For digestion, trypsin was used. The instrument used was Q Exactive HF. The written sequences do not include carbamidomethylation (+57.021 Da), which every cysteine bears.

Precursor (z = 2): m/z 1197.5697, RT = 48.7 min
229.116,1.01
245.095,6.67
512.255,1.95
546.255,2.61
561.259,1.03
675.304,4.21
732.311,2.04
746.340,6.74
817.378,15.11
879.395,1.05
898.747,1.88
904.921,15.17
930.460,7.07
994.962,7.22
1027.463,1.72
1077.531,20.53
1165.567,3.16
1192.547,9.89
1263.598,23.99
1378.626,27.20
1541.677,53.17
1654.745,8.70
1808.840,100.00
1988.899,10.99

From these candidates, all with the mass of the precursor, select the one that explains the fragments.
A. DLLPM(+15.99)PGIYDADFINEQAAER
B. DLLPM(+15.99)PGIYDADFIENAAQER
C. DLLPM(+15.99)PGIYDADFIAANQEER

C.

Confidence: very strong, 99%
Peak labels:
* 229.116 = b2+
* 245.095 = internal-PM(+15.99)
* 512.255 = internal-PM(+15.99)PGI
* 546.255 = internal-PGIYD
* 561.259 = y4+
* 675.304 = y5+
* 746.340 = y6+
* 817.378 = y7+
* 904.921 = y16++
* 930.460 = y8+
* 1077.531 = y9+
* 1165.567 = precursor-CH4SO++
* 1192.547 = y10+
* 1263.598 = y11+
* 1378.626 = y12+
* 1541.677 = y13+
* 1654.745 = y14+
* 1808.840 = y16+